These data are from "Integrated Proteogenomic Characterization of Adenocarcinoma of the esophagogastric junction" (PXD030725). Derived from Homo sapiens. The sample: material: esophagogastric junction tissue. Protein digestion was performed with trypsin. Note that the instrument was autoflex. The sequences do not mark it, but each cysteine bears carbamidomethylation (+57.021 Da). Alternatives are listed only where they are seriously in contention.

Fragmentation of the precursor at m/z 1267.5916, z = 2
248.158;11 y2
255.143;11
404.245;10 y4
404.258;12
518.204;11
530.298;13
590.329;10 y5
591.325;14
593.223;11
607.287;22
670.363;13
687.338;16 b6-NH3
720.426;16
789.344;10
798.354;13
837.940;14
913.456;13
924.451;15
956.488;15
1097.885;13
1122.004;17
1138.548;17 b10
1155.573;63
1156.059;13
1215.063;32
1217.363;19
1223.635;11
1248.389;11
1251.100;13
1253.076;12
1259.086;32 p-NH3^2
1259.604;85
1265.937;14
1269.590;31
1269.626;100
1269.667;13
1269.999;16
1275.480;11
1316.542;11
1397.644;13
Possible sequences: {"FLITNDEAYAEEFGNETWGVTK": "60%"}